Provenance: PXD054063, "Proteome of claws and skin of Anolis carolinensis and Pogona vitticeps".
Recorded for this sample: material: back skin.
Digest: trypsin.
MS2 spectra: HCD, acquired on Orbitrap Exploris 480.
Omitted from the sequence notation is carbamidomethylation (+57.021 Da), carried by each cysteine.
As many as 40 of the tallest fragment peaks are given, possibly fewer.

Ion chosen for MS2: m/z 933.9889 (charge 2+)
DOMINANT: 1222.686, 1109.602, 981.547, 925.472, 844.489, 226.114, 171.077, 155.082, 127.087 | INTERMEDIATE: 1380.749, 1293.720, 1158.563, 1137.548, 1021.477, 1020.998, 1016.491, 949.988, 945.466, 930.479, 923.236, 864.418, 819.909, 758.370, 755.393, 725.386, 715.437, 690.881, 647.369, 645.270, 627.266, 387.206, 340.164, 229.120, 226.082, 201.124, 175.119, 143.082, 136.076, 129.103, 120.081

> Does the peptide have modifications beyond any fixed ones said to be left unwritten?
No, none.

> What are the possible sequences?
DLEESALQHEATIAALR
Match probability: 0.99

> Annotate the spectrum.
981.547 = y9, 1109.602 = y10, 844.489 = y8, 925.472 = p-NH3++, 1222.686 = y11, 690.881 = y13++, 627.266 = b6-H2O, 175.119 = y1, 201.124 = a2, 715.437 = y7, 1293.720 = y12, 229.120 = b2, 647.369 = y12++, 1380.749 = y13, 645.270 = b6, 755.393 = y14++, 758.370 = b7, 143.082 = internal AA

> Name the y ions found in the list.
y1, y7, y8, y9, y10, y11, y12, y13 and y14.

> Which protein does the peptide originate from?
Myosin-3 (LOC110075072, A0ABM5FM89, Pogona vitticeps), residues 1216 to 1232.

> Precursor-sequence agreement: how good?
Calculated m/z 933.9814 implies an error of +8.0 ppm.